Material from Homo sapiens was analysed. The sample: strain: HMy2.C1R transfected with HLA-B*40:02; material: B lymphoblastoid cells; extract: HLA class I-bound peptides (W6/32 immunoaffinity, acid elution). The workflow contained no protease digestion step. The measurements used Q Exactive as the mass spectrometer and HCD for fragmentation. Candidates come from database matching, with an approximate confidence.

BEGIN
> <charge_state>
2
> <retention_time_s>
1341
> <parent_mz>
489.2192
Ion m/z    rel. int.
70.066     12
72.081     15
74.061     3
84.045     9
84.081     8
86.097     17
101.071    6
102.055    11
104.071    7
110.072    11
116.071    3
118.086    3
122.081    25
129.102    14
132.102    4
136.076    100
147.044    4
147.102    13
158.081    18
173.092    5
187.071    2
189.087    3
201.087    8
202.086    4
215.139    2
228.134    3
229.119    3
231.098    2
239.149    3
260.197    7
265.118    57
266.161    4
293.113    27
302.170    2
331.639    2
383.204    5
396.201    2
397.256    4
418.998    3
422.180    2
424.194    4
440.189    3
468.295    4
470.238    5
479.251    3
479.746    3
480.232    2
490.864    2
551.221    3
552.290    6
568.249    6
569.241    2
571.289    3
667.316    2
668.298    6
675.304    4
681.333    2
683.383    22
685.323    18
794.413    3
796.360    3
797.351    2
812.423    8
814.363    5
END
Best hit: YENTSHQV, near certain, 99%
Mods: none | Molecular formula: C41H60N12O16 | Precursor mass error: -1.2 ppm | Intensity explained: 55% | Backbone bonds with an ion: 6 of 7 | Source protein: Formin-like protein 3 (FMNL3, Q8IVF7) | Protein's organism: Homo sapiens | Measured neutral mass: 976.424 Da | Residues the ladder does not order: H6-Q7
Interpreted peaks: immonium V 72.081, immonium T 74.061, immonium E-H2O 84.045, immonium Q 101.071, immonium E 102.055, immonium H 110.072, y1 118.086, immonium Y 136.076, TS internal 189.087, y2-H2O 228.134, y2-NH3 229.119, a2 265.118, b2 293.113, y3 383.204, NTSH internal 440.189, y4 470.238, y5 571.289, y6-H2O 667.316, y6-NH3 668.298, y6 685.323, y7-H2O 796.360, y7-NH3 797.351, y7 814.363
Likely co-fragmented peptide: YESQAHKL (2+, m/z 488.25): y1 132.102, y2 260.197, y3 397.256, y4 468.295, y6 683.383, y7 812.423